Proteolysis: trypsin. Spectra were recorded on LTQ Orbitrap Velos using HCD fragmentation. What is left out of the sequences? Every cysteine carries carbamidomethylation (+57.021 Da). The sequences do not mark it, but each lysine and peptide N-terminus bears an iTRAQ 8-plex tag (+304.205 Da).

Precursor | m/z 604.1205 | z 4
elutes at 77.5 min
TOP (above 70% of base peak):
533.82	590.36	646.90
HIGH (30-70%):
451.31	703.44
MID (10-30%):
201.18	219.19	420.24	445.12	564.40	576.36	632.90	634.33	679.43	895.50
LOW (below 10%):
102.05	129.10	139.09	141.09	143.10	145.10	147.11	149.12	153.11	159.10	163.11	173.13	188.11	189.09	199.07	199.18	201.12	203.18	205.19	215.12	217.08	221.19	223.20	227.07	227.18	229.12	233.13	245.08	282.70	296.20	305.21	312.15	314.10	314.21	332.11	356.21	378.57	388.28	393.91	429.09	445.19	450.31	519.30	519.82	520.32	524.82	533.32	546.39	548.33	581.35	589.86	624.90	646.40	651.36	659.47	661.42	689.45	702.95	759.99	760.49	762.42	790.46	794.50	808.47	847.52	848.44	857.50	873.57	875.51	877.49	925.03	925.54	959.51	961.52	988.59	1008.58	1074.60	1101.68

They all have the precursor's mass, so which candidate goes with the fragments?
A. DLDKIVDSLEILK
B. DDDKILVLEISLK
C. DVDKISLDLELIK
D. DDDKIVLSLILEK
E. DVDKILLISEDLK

DVDKILLISEDLK (E). Matched ions (b and y): 7 for A, 5 for B, 9 for C, 2 for D and 15 for E.

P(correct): 99%
Marked peaks:
m/z 102.05: Imm-E
m/z 173.13: int(IS-CO)
m/z 189.09: int(SE-CO)
m/z 199.07: int(SE-H2O)
m/z 199.18: int(IL-CO)
m/z 201.12: int(IS)
m/z 217.08: int(SE)
m/z 227.07: int(ED-H2O)
m/z 227.18: int(IL)
m/z 229.12: int(DL)
m/z 245.08: int(ED)
m/z 282.70: y2 2+
m/z 296.20: int(LIS-H2O)
m/z 305.21: whole tag
m/z 314.10: int(SED-H2O)
m/z 314.21: int(LIS)
m/z 332.11: int(SED)
m/z 420.24: b1
m/z 445.19: int(ISED)
m/z 451.31: y1
m/z 519.30: b2
m/z 524.82: b4-H2O 2+
m/z 533.82: b4 2+
m/z 546.39: y2-H2O
m/z 548.33: int(DK)
m/z 564.40: y2
m/z 581.35: b5-H2O 2+
m/z 590.36: b5 2+
m/z 634.33: b3
m/z 646.90: b6 2+
m/z 659.47: int(KIL)
m/z 661.42: y3-H2O
m/z 679.43: y3
m/z 703.44: b7 2+
m/z 760.49: int(VDKI)
m/z 790.46: y4-H2O
m/z 794.50: b9-H2O 2+
m/z 808.47: y4
m/z 877.49: y5-H2O
m/z 895.50: y5
m/z 925.54: b11 2+
m/z 1008.58: y6